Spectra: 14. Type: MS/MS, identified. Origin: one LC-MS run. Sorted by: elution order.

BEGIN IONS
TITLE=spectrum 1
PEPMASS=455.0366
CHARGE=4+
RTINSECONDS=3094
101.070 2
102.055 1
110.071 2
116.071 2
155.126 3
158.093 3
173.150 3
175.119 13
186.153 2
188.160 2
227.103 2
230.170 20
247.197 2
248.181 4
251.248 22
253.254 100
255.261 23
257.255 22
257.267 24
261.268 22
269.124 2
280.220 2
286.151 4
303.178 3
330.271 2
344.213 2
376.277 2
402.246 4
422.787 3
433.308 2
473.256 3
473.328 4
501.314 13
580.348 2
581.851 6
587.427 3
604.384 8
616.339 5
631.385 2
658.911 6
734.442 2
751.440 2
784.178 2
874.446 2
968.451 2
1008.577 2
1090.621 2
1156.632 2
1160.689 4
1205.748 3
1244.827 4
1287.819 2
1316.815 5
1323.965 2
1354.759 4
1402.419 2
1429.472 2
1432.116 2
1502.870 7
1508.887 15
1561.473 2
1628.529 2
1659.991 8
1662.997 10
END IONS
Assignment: (tmt)-K(tmt)K(tmt)QEDVVQR - high
Fragment assignments:
tag ion	230.170
y1	175.119
y4	501.314
b5++	658.911
y5	616.339
b5	1316.815
y2-NH3	286.151
y3	402.246
y2	303.178
y1-NH3	158.093
b1	587.427
immonium Q	101.070
immonium E	102.055

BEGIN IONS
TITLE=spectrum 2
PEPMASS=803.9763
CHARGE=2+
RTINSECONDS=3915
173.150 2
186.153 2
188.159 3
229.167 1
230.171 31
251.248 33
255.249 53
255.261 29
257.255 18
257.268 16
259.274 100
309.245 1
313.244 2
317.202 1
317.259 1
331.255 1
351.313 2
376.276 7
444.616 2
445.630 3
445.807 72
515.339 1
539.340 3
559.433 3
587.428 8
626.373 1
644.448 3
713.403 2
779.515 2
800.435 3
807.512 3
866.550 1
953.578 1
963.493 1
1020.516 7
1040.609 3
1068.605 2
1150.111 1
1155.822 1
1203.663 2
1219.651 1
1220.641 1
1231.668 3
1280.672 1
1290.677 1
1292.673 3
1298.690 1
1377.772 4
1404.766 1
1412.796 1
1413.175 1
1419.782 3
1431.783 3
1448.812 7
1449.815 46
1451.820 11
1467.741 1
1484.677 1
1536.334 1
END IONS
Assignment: (tmt)-K(tmt)GYSSSYK(tmt) - high
Fragment assignments:
tag ion	230.171
b1	587.428
y7	1020.516
y1	376.276
y2	539.340
a1	559.433
b7	1231.668
y5	800.435
b3	807.512
b2	644.448
a6	1040.609
a3	779.515
b6	1068.605
y4	713.403
y3	626.373
y6	963.493

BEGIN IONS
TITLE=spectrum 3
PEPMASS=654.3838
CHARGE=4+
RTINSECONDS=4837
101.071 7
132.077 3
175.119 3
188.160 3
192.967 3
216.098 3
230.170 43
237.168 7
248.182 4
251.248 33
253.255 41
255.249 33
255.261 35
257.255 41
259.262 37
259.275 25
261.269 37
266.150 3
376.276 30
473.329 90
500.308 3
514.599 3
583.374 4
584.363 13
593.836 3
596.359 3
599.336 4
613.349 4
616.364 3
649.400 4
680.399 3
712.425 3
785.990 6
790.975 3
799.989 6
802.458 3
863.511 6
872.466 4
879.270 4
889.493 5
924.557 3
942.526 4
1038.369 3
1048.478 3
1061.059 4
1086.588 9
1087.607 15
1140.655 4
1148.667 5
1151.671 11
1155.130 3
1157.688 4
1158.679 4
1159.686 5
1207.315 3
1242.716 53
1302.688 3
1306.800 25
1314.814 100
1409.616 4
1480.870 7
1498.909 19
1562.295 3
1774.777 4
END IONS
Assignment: (tmt)-RTELLK(tmt)DPSVQSSNQPK(tmt) - high
Fragment assignments:
b7	1314.814
y2	473.329
tag ion	230.170
y1	376.276
b9	1498.909
y3-NH3	584.363
immonium Q	101.071
b9-H2O	1480.870
y2++	237.168
b11++	863.511
y6	889.493
y6-NH3	872.466
b7-NH3++	649.400
y3-H2O	583.374
b3-NH3	599.336
b9+++	500.308
y5	802.458
b3	616.364
b10-NH3++	790.975
b4-NH3	712.425

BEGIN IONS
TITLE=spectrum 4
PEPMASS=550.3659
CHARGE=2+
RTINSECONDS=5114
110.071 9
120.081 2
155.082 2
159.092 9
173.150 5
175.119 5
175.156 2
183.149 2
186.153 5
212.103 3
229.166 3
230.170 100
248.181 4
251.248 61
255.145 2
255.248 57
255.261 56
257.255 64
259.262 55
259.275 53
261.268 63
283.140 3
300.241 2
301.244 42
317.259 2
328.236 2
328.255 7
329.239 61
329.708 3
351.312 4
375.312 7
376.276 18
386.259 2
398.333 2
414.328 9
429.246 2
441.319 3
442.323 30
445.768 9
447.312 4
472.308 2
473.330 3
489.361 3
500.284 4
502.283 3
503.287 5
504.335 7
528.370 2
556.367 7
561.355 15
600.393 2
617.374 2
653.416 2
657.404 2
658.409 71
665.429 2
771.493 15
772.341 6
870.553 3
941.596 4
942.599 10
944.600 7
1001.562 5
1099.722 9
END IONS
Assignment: (tmt)-VLPGGAK(tmt) - very high
Fragment assignments:
tag ion	230.170
y5	658.409
b1	329.239
a1	301.244
b2	442.323
y1	376.276
y6	771.493
y4	561.355
prec	1099.722
a2	414.328
y3	504.335
y2	447.312
int(PGG)	212.103
y5++	329.708
int(PGGA)	283.140
b5	653.416

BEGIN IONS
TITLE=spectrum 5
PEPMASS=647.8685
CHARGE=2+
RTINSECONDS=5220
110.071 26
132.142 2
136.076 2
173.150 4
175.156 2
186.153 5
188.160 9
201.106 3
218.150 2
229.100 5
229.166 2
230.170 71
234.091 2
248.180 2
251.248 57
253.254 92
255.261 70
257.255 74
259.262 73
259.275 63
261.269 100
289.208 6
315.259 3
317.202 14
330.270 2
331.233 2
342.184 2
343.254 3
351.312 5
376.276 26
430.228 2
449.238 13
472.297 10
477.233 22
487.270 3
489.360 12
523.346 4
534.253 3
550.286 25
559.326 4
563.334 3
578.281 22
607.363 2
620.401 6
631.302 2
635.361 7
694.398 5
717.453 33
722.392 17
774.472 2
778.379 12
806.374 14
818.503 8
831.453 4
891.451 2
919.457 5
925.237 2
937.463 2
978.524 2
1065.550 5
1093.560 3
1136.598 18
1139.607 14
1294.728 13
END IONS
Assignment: (tmt)-SC(cam)TPMLK(tmt) - very high
Fragment assignments:
tag ion	230.170
y4	717.453
y1	376.276
a3	550.286
b3	578.281
b2	477.233
b1	317.202
b5	806.374
prec	1294.728
a2	449.238
a5	778.379
y2	489.360
y5	818.503
y3	620.401
a1	289.208
b6	919.457
int(PML)	342.184
y6	978.524

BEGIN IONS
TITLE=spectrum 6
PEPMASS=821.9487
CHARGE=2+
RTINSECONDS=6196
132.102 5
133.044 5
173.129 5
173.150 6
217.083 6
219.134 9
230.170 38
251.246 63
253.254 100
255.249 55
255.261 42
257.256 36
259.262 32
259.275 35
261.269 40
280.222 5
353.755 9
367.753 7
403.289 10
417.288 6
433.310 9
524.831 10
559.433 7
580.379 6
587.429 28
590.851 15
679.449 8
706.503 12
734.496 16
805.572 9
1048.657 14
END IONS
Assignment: (tmt)-K(tmt)FVTNC(cam)TDSI - very high
Fragment assignments:
tag ion	230.170
b1	587.429
b2	734.496
b5	1048.657
a2	706.503
b5++	524.831
y2	219.134
a3	805.572
a1	559.433
immonium C(cam)	133.044
y1	132.102

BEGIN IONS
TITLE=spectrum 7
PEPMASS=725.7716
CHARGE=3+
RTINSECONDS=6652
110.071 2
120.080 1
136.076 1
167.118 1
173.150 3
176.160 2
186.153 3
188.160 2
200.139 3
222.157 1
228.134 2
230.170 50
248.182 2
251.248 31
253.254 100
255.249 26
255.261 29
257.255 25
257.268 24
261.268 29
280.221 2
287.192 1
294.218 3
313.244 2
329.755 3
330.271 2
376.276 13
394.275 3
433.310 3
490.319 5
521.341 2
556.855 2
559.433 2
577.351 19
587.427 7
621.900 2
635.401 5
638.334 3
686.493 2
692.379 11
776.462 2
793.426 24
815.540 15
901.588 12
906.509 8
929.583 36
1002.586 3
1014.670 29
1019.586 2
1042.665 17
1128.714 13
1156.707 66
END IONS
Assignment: (tmt)-K(tmt)VENLNLLTDSNK(tmt) - very high
Fragment assignments:
b6	1156.707
tag ion	230.170
b4	929.583
a5	1014.670
y5	793.426
y3	577.351
b5	1042.665
b3	815.540
y1	376.276
a6	1128.714
a4	901.588
y4	692.379
y6	906.509
b1	587.427
y2	490.319
b7++	635.401
b1++	294.218
y7	1019.586
a1	559.433
b2	686.493

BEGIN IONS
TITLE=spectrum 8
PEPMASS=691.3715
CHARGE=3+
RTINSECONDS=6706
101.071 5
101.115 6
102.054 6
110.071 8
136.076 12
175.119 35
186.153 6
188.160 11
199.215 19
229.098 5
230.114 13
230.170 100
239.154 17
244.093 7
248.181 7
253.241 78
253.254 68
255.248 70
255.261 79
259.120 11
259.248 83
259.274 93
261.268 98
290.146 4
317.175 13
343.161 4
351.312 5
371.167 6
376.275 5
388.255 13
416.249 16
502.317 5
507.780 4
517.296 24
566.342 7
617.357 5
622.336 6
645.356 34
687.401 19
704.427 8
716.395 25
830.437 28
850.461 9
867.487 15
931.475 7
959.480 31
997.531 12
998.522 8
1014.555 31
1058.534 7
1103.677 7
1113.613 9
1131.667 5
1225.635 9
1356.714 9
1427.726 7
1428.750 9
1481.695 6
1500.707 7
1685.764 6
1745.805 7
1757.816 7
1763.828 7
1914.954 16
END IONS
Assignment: (tmt)-WTQANEVFYGK(tmt)DR - very high
Fragment assignments:
tag ion	230.170
y1	175.119
b3	645.356
b6	959.480
y6	1014.555
b5	830.437
b4	716.395
b2	517.296
y4-NH3	687.401
b1	416.249
y5	867.487
a1	388.255
y6-NH3	997.531
immonium Y	136.076
y7	1113.613
y5-NH3	850.461
y9	1356.714
y8-NH3	1225.635
y4	704.427
b7	1058.534
immonium E	102.054
immonium Q	101.071
a3	617.357
int(NEV)	343.161
y6++	507.780
y2	290.146

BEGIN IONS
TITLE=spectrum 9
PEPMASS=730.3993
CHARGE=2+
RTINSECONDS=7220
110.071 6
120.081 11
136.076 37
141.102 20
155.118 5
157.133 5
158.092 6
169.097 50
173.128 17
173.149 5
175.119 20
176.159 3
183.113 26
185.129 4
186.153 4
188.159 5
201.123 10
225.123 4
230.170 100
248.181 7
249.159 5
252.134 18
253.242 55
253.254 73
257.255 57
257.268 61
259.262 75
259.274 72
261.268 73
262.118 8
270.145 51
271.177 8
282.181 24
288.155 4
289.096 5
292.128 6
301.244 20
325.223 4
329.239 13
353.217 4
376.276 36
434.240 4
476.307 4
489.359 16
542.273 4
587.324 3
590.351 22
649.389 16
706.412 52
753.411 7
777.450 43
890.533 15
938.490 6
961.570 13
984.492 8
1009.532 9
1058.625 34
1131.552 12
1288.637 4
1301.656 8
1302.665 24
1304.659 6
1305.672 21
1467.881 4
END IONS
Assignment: (tmt)-VFNYQGAYLR - high
Fragment assignments:
tag ion	230.170
immonium Y	136.076
b3	590.351
y1	175.119
a1	301.244
b1	329.239
y9	1131.552
immonium F	120.081
b7	1009.532
y8	984.492
y2-NH3	271.177
b4	753.411
b6	938.490
y1-NH3	158.092
b2	476.307
y3-NH3	434.240

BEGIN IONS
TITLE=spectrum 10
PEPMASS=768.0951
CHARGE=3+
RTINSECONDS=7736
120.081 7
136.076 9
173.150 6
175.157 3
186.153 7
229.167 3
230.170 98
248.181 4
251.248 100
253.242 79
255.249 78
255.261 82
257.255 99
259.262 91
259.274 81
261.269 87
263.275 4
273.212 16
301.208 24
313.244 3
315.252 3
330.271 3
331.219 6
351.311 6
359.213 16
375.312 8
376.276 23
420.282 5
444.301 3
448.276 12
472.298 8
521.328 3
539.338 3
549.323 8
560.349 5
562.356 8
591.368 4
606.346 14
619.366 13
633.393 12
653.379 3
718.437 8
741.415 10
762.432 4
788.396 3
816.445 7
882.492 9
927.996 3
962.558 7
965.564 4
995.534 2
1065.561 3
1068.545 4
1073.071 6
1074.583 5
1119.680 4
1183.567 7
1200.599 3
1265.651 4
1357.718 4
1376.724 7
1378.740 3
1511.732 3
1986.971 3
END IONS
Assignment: (tmt)-AFTGYLGEDK(tmt)EAWK(tmt) - very high
Fragment assignments:
tag ion	230.170
b1	301.208
y1	376.276
a1	273.212
b4	606.346
b2	448.276
y3	633.393
immonium Y	136.076
b6	882.492
b3	549.323
y2	562.356
immonium F	120.081
a2	420.282
y5++	560.349
y4	762.432
y5	1119.680
b8	1068.545
a3	521.328
y12++	927.996
Another precursor seems to contribute: (tmt)-EIFVYNYK(tmt) [z=2] - b2 472.298, y2 539.338, b3 619.366, y3 653.379, b4 718.437, y4 816.445, b6 995.534

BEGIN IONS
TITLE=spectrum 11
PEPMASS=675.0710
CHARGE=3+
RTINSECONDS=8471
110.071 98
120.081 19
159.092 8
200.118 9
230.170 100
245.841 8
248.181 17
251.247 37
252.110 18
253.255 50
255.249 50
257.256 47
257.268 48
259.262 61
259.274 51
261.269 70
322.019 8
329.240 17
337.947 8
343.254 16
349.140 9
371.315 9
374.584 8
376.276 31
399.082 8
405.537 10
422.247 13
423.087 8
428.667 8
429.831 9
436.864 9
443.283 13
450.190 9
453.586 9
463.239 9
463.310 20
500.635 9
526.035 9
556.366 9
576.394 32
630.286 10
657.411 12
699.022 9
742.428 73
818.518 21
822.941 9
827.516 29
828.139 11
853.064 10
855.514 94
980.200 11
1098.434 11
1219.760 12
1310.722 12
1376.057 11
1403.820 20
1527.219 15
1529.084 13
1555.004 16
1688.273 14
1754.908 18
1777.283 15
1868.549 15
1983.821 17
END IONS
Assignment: (tmt)-VNIEGLHNVLELSK(tmt) - very high
Fragment assignments:
tag ion	230.170
immonium H	110.071
b6	855.514
b5	742.428
y3	576.394
y1	376.276
a6	827.516
y5	818.518
y2	463.310
b1	329.240
b2	443.283
b3	556.366

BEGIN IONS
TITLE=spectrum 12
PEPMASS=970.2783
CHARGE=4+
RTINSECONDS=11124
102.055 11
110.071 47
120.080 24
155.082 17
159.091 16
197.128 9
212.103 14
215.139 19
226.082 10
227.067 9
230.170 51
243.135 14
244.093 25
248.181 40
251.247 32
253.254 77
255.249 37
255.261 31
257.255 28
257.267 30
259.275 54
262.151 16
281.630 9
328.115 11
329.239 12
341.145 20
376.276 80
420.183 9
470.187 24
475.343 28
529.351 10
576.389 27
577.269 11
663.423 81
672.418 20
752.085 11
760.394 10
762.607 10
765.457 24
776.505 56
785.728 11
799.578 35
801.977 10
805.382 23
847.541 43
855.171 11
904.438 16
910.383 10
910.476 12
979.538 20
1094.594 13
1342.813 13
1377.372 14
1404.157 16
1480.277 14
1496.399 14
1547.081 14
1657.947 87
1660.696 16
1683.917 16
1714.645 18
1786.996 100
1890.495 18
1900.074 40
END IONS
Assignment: (tmt)-VIK(tmt)PNFGGAWEEIGPENELEDTFALSTVK(tmt) - high
Fragment assignments:
b12	1786.996
b11	1657.947
y4	663.423
y1	376.276
y5	776.505
tag ion	230.170
y6	847.541
b13	1900.074
b3	799.578
y2	475.343
y3	576.389
int(PENE)	470.187
immonium F	120.080
int(PEN)	341.145
immonium W	159.091
b9	1342.813
b1	329.239
immonium E	102.055

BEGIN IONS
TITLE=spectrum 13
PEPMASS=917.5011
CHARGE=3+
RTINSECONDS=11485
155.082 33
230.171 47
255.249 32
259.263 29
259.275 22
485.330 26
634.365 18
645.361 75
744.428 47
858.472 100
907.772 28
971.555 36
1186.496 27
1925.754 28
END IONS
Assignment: (tmt)-LAAC(cam)VNIIPGITSVYEWEEK(tmt) - high
Fragment assignments:
b6	858.472
b4	645.361
b5	744.428
tag ion	230.171
b7	971.555
int(PG)	155.082
b3	485.330
y3	634.365

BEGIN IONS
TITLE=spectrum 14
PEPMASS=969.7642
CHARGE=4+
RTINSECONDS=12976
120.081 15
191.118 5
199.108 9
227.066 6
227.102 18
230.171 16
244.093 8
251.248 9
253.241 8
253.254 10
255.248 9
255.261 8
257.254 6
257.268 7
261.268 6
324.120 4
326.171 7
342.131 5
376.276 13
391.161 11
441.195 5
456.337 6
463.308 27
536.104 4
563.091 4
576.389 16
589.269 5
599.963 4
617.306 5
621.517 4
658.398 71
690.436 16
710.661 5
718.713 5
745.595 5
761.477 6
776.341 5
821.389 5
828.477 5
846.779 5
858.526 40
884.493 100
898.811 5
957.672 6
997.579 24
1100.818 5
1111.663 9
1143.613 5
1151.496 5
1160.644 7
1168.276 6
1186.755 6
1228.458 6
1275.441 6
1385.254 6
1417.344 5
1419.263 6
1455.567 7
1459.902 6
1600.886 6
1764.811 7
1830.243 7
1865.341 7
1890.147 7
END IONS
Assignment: (tmt)-LLSDPEILSAFQDPEVSAAFQDISTNPANISK(tmt) - high
Fragment assignments:
b6	884.493
b4	658.398
y6	858.526
y2	463.308
b7	997.579
int(PE)	227.102
tag ion	230.171
y3	576.389
y4	690.436
immonium F	120.081
y1	376.276
int(FQD)	391.161
int(PE-CO)	199.108
int(QD)	244.093
y9	1160.644
int(PEV)	326.171
b2	456.337
y5	761.477
y9-NH3	1143.613
int(DPEV)	441.195
int(DPE)	342.131
int(DPE-H2O)	324.120

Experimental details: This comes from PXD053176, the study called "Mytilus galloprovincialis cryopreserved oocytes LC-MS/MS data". The sample was sourced from Mytilus galloprovincialis. The study tests how two cryoprotectants, dimethyl sulfoxide and ethylene glycol, affect Mediterranean mussel oocytes, either alone with flash freezing or followed by monitored slow freezing, against seawater controls. Oocytes from four females were split into five treatments. The 20 samples were TMT-labelled and pooled, so each run holds a mix of conditions. The sample: material: oocytes; multiplexed conditions: seawater control, DMSO 1.5 M, ethylene glycol 1.5 M, each cryoprotectant with flash freezing or monitored slow freezing; fraction: 6. Enzyme: trypsin. These spectra were measured on LTQ Orbitrap Elite.